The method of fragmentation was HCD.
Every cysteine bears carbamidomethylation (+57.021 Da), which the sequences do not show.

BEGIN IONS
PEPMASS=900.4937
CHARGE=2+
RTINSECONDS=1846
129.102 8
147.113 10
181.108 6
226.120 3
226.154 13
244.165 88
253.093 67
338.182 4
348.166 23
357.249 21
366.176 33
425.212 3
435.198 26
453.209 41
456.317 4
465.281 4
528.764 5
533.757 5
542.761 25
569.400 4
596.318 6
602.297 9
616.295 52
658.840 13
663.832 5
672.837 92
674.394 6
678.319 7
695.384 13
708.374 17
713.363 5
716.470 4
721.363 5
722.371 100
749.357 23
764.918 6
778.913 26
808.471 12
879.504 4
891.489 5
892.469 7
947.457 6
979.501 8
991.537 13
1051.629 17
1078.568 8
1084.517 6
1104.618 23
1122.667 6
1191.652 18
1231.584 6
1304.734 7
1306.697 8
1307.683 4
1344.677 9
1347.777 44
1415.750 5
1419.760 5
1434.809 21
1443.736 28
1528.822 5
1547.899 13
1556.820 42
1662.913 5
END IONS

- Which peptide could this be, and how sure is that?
  1. HDISPQAPTHFLVIPK (prob. 99%)

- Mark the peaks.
  722.371 [b13^2], 672.837 [b12^2], 244.165 [y2], 253.093 [b2], 616.295 [b11^2], 1347.777 [y12], 1556.820 [b14], 453.209 [b4], 366.176 [b3], 1443.736 [b13], 778.913 [b14^2], 435.198 [b4-H2O], 542.761 [b10^2], 348.166 [b3-H2O], 749.357 [b7], 357.249 [y3], 1434.809 [y13], 1051.629 [y9], 226.154 [y2-H2O], 1547.899 [y14], 695.384 [int(PTHFLV)], 147.113 [y1], 1344.677 [b12], 129.102 [y1-H2O], 678.319 [b6], 1084.517 [b10], 674.394 [y12^2], 1231.584 [b11], 596.318 [int(PTHFL)], 947.457 [b9], 1122.667 [y10], 533.757 [b10-H2O^2], 721.363 [a7], 713.363 [b13-H2O^2], 1528.822 [a14], 663.832 [b12-H2O^2], 891.489 [parent-H2O^2], 1415.750 [a13], 1662.913 [y15], 456.317 [y4], 716.470 [y6], 338.182 [a3], 569.400 [y5], 425.212 [a4], 226.120 [int(PQ)]

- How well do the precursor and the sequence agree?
  Expected m/z 900.4938; deviation -0.1 ppm.